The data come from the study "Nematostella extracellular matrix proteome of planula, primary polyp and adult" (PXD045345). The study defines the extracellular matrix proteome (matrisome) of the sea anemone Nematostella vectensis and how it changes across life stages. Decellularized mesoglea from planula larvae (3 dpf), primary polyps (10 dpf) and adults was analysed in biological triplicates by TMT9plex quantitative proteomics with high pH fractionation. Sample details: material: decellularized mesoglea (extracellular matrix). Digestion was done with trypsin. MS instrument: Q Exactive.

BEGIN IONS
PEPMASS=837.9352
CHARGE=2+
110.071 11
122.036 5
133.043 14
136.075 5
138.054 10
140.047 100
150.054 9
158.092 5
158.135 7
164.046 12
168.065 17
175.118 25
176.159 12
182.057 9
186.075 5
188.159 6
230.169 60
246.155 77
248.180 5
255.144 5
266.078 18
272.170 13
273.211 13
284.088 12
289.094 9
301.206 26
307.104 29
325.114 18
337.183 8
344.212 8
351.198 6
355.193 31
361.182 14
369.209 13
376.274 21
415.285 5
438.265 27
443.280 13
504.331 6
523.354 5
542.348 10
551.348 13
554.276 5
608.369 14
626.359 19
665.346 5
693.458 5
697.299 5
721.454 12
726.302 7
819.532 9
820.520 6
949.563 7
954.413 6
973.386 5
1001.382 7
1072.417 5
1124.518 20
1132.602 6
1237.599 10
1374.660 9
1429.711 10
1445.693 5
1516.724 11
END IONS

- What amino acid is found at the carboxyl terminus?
  Residue: arginine (R).

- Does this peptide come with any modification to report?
  Yep: a TMT 6/10/11-plex tag on the N-terminus.

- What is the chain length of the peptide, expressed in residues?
  13 residues long.

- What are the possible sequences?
  [TMT6plex]-AHLGIVEYSDDAR [near certain]

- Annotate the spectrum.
  immonium H 110.071 | immonium Y 136.075 | y1-NH3 158.092 | y1 175.118 | whole tag 230.169 | y2 246.155 | a1 273.211 | b1 301.206 | y3 361.182 | b2 438.265 | a3 523.354 | b3 551.348 | b4 608.369 | a5 693.458 | b5 721.454 | y6 726.302 | b6 820.520 | b7 949.563 | y8 954.413 | y10 1124.518 | y11 1237.599 | y12 1374.660 | b11 1429.711

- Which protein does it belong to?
  Uncharacterized protein (NEMVEDRAFT_v1g207976, A7S7G8), residues 605 to 617.

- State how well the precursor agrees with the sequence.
  The calculated value is m/z 837.9361, and the resulting error is -1.0 ppm.